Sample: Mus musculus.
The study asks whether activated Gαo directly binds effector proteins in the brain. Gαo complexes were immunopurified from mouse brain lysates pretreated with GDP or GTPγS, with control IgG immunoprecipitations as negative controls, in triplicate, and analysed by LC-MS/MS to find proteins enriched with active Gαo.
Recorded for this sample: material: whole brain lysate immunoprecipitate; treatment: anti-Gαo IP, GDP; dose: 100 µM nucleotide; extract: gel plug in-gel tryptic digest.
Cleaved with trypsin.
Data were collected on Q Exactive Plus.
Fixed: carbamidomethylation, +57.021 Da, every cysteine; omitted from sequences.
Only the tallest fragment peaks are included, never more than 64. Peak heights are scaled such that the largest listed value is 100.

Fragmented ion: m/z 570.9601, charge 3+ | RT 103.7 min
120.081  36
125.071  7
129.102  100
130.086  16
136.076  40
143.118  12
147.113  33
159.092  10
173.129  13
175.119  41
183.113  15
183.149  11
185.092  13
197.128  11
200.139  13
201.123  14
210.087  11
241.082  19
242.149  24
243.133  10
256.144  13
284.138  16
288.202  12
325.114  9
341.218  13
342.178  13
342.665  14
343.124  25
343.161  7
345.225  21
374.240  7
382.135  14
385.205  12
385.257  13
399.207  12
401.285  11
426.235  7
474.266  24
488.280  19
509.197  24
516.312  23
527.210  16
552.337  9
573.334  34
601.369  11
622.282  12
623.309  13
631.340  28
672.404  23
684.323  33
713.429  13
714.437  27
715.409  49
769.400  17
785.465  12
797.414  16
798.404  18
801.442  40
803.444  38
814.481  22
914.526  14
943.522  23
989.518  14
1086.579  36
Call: [Acetyl]-ANDPSLQEVNLNNIK
ID confidence: strong
Modified residues: acetylation on the N-terminus
Monoisotopic mass: 1709.8584 Da
Error: +0.0 ppm
Matched intensity: 32%
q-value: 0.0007
From protein: Tropomodulin-2 (Tmod2, Q9JKK7)
Protein's organism: Mus musculus
Observed mass: 1709.858 Da
Stretches of unproven order: A1-D3, P4-S5, L6-Q7, N13-I14
What each peak is: 129.102 (y(1)-H2O); 130.086 (y(1)-NH3); 147.113 (y(1)); 210.087 (b(2)-H2O); 325.114 (b(3)-H2O); 342.178 (NLN internal); 343.124 (b(3)); 343.161 (EVN internal); 374.240 (y(3)); 426.235 (PSLQ internal); 488.280 (y(4)); 509.197 (b(5)-H2O); 527.210 (b(5)); 601.369 (y(5)); 622.282 (b(6)-H2O); 715.409 (y(6)); 814.481 (y(7)); 943.522 (y(8))